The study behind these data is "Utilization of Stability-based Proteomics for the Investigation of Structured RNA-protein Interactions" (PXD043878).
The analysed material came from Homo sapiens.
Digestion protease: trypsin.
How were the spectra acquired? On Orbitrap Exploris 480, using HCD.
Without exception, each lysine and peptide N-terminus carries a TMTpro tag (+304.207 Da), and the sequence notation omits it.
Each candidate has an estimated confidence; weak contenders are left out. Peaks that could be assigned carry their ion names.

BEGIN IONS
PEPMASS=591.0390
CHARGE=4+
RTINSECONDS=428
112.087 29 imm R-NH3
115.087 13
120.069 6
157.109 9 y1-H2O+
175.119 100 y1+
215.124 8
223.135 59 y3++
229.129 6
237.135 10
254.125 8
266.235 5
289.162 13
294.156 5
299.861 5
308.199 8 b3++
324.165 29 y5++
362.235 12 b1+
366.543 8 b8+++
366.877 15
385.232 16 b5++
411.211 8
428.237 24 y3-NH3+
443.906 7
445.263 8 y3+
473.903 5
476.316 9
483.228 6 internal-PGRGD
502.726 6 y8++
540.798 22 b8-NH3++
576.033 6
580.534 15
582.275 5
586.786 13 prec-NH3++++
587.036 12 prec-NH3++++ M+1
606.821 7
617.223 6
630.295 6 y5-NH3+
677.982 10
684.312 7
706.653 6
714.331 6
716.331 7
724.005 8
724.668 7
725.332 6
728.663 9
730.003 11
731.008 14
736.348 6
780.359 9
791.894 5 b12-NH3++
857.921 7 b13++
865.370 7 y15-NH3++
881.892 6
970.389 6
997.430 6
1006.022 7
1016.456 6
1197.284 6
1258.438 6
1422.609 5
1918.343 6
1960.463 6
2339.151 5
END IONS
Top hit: GPRPGRGDMEQNDSDNRR - 0.90
PTMs: only the fixed ones
Molecular formula: C86[13C]7H154N34[15N]2O34S
Theoretical neutral mass: 2360.1324 Da
Precursor mass error: -2.3 ppm
Bonds covered: 8 of 17
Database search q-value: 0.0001
Species: Homo sapiens
Measured neutral mass: 2360.127 Da
Order not fixed by the main ion series: P2-R3, P4-G5, R6-D8, M9-E10, Q11-D13, S14-D15, N16-R17